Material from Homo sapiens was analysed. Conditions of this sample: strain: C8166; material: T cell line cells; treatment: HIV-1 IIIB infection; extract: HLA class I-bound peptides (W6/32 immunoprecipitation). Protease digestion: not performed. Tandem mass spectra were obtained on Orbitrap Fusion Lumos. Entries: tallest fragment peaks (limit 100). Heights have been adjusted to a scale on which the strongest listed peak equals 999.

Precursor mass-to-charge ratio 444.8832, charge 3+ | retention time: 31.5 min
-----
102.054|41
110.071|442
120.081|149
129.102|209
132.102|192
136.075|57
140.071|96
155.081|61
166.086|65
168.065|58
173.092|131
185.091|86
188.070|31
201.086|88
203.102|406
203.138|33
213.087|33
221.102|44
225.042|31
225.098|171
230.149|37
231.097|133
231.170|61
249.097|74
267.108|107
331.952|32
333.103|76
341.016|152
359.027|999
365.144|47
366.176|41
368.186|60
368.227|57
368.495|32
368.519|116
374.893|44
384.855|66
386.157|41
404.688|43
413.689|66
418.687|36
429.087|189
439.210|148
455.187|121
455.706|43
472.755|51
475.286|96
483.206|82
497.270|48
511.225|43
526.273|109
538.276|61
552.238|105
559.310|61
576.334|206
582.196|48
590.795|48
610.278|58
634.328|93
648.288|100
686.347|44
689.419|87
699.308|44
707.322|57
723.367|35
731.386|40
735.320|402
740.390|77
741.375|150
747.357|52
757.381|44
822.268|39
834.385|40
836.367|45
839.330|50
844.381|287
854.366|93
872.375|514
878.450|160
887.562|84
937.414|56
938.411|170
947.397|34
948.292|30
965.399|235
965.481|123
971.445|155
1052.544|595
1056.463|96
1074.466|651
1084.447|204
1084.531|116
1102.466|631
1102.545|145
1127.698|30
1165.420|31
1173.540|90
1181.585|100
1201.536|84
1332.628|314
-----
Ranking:
1. TEHSPFHEHVL, probability 0.99
Modifications: none
Precursor error: +1.4 ppm
Intensity explained: 40%
Bonds covered: 9 of 10
From protein: Hsp70-binding protein 1 (HSPBP1, Q9NZL4)
Position in protein: 283-293
Taxon: Homo sapiens
Measured neutral mass: 1331.628 Da
Annotated peaks: y_1 at 132.102, y_2 at 231.170, y_3 at 368.227, y_4 at 497.270, y_5 at 634.328, y_7 at 878.450, y_8 at 965.481, y_9 at 1102.545, y_9+++ at 368.186, b_2 at 231.097, b_4 at 455.187, b_5 at 552.238, b_6 at 699.308, b_7 at 836.367, b_7++ at 418.687, b_8++ at 483.206, b_9 at 1102.466, b_10 at 1201.536, y_9-H2O at 1084.531, b_2-H2O at 213.087, b_8-H2O at 947.397, b_9-H2O at 1084.447, a_2 at 203.102, a_9 at 1074.466, a_10 at 1173.540, precursor-NH3+++ at 439.210, precursor at 1332.628, internal-EHV at 366.176, internal-PFHE at 511.225, internal-PFHEH at 648.288, internal-PFHEHV at 747.357, imm(E) at 102.054, imm(H) at 110.071, imm(F) at 120.081